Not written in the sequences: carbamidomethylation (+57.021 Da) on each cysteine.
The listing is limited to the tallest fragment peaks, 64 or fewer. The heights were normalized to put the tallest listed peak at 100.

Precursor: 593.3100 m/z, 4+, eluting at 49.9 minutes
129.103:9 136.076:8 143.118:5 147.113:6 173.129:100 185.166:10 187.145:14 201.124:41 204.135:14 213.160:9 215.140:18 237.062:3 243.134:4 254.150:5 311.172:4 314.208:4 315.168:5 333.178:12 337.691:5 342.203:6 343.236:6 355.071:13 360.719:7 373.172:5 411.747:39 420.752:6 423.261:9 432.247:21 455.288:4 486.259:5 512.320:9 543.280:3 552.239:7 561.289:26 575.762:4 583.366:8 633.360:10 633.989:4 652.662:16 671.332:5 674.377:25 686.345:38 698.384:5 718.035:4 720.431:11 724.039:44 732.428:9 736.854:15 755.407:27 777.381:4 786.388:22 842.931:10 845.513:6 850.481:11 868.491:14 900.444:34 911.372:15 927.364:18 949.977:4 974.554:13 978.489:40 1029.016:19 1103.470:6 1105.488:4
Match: TVITGVDIVMNHHLQETSFTK (99%)
Molecular formula: C104H168N28O33S; Share of listed intensity explained: 53%; Bond coverage: 10 of 20; Species: Homo sapiens; Observed mass: 2369.211 Da; Order not fixed by the main ion series: T1-V2, N11-T20
Matched peaks: 147.11 y1; 671.33 y11(2+); 736.85 y12(2+); 786.39 y13(2+); 842.93 y14(2+); 900.44 y15(2+); 949.98 y16(2+); 978.49 y17(2+); 652.66 y17(3+); 1029.02 y18(2+); 686.35 y18(3+); 724.04 y19(3+); 543.28 y19(4+); 201.12 b2; 314.21 b3; 129.10 y1-H2O; 777.38 y13-H2O(2+); 173.13 a2; 185.17 VI-CO internal; 187.15 IT-CO internal; 213.16 VI internal; 215.14 IT internal; 373.17 TGVD internal

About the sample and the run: The biological material was derived from Homo sapiens. The spectra were recorded with HCD fragmentation.